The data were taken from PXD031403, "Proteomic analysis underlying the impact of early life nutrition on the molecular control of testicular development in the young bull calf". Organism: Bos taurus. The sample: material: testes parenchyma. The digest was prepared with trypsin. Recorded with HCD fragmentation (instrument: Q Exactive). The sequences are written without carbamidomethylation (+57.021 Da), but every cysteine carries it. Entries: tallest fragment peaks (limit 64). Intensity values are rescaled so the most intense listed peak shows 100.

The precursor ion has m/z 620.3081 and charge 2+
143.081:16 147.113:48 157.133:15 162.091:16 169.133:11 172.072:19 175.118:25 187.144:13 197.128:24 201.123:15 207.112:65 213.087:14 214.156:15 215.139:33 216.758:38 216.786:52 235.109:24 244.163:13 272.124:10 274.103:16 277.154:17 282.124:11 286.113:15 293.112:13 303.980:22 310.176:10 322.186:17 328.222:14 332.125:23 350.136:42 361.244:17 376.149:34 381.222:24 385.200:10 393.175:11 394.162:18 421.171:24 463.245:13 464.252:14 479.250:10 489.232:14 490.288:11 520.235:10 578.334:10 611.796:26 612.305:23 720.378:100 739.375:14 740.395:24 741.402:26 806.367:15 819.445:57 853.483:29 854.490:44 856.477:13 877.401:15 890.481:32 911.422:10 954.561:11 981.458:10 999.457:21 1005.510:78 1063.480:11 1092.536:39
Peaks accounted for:
- 720.378: y6
- 1005.510: y9
- 207.112: a2
- 819.445: y7
- 147.113: y1
- 350.136: b3
- 1092.536: y10
- 215.139: int(TL)
- 890.481: y8
- 611.796: prec-NH3^2
- 197.128: int(TL-H2O)
- 235.109: b2
- 421.171: b4
- 332.125: b3-H2O
- 361.244: y3
- 274.103: int(SDA)
- 201.123: int(VT)
- 187.144: int(TL-CO)
- 393.175: a4
- 490.288: y4
- 520.235: b5
First choice: FSDAVTEETLK, firm
Mods: none | Elemental formula: C54H86N12O21 | Matched intensity: 48% | Cleavages seen: 8 of 10 | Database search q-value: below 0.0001 | Protein match: Prolyl 3-hydroxylase OGFOD1 (OGFOD1, Q3MI03) | Position in protein: 26-36 | Measured neutral mass: 1238.602 Da | Residues whose order the peaks leave open: T6-E7, T9-L10